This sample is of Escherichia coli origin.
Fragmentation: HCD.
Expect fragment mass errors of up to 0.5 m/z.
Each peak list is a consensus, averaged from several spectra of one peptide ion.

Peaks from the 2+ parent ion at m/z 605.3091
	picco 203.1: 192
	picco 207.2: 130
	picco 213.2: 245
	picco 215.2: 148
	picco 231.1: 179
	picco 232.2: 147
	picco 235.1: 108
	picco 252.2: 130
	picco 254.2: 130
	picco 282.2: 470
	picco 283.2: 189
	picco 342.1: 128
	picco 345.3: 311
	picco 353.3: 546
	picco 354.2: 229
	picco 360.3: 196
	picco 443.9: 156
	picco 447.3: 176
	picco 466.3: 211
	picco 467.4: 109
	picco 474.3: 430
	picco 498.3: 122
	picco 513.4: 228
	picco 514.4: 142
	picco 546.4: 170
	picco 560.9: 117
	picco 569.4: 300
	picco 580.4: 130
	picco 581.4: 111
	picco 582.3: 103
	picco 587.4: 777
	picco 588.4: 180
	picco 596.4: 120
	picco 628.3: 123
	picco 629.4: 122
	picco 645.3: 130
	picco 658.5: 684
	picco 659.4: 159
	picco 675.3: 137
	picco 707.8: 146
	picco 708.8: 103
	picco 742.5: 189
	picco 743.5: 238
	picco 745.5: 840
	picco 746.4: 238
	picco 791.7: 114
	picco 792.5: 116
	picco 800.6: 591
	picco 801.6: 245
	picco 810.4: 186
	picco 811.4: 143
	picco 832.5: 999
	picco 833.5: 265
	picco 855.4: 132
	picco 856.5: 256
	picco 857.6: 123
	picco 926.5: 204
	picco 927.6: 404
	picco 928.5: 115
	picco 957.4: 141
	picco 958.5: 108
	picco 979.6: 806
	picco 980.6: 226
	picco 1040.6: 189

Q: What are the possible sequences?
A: ETFSSALELGR
Estimated confidence: 0.99

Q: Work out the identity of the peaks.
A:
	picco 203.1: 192 a2
	picco 207.2: 130 n/a
	picco 213.2: 245 b2-H2O
	picco 215.2: 148 y2-NH3
	picco 231.1: 179 b2
	picco 232.2: 147 y2
	picco 235.1: 108 n/a
	picco 252.2: 130 n/a
	picco 254.2: 130 n/a
	picco 282.2: 470 n/a
	picco 283.2: 189 n/a
	picco 342.1: 128 n/a
	picco 345.3: 311 y3
	picco 353.3: 546 n/a
	picco 354.2: 229 n/a
	picco 360.3: 196 n/a
	picco 443.9: 156 n/a
	picco 447.3: 176 b4-H2O
	picco 466.3: 211 n/a
	picco 467.4: 109 n/a
	picco 474.3: 430 y4
	picco 498.3: 122 n/a
	picco 513.4: 228 n/a
	picco 514.4: 142 n/a
	picco 546.4: 170 n/a
	picco 560.9: 117 n/a
	picco 569.4: 300 n/a
	picco 580.4: 130 n/a
	picco 581.4: 111 n/a
	picco 582.3: 103 n/a
	picco 587.4: 777 y5
	picco 588.4: 180 y5 13C
	picco 596.4: 120 prec-H2O²⁺
	picco 628.3: 123 n/a
	picco 629.4: 122 n/a
	picco 645.3: 130 n/a
	picco 658.5: 684 y6
	picco 659.4: 159 y6 13C
	picco 675.3: 137 n/a
	picco 707.8: 146 n/a
	picco 708.8: 103 n/a
	picco 742.5: 189 n/a
	picco 743.5: 238 n/a
	picco 745.5: 840 y7
	picco 746.4: 238 y7 13C
	picco 791.7: 114 n/a
	picco 792.5: 116 n/a
	picco 800.6: 591 n/a
	picco 801.6: 245 n/a
	picco 810.4: 186 n/a
	picco 811.4: 143 n/a
	picco 832.5: 999 y8
	picco 833.5: 265 y8 13C
	picco 855.4: 132 n/a
	picco 856.5: 256 n/a
	picco 857.6: 123 n/a
	picco 926.5: 204 n/a
	picco 927.6: 404 n/a
	picco 928.5: 115 n/a
	picco 957.4: 141 n/a
	picco 958.5: 108 n/a
	picco 979.6: 806 y9
	picco 980.6: 226 y9 13C
	picco 1040.6: 189 n/a

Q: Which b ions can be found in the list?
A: b2.